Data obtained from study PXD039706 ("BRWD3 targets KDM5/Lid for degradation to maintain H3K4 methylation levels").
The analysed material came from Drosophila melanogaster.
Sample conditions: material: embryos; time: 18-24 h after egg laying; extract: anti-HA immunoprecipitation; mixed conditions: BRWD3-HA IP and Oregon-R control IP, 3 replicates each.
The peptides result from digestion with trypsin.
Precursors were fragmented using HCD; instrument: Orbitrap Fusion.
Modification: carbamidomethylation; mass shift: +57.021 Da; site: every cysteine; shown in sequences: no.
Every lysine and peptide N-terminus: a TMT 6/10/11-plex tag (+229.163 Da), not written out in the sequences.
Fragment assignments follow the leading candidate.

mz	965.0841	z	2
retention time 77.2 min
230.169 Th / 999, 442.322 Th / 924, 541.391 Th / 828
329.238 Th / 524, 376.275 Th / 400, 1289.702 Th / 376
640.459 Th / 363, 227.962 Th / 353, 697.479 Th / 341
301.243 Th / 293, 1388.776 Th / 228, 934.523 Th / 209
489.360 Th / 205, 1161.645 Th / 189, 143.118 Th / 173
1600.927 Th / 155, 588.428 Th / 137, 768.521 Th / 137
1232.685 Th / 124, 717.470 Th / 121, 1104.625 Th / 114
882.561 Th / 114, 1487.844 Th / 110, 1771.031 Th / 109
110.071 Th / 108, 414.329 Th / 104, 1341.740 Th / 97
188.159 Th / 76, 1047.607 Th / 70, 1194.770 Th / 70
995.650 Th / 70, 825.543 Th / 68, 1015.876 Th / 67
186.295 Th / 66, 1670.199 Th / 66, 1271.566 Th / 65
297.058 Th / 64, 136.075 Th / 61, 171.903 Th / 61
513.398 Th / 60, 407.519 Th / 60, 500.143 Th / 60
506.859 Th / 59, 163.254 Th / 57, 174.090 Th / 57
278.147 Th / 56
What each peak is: [(230.169, "whole tag"), (301.243, "a1+"), (329.238, "b1+"), (376.275, "y1+"), (414.329, "a2+"), (442.322, "b2+"), (489.360, "y2+"), (513.398, "a3+"), (541.391, "b3+"), (588.428, "y3+"), (640.459, "b4+"), (697.479, "b5+"), (717.470, "y4+"), (768.521, "b6+"), (825.543, "b7+"), (882.561, "b8+"), (934.523, "y6+"), (995.650, "b9+"), (1047.607, "y7+"), (1104.625, "y8+"), (1161.645, "y9+"), (1232.685, "y10+"), (1289.702, "y11+"), (1341.740, "b12+"), (1388.776, "y12+"), (1487.844, "y13+"), (1600.927, "y14+")]
Top candidate: VLVVGAGGIGCEVLK (99%)
Calculated monoisotopic mass: 1928.1534 Da
Explained intensity: 81%
Cleavages seen: 13 of 14
Order not shown by the fragments: G10-C11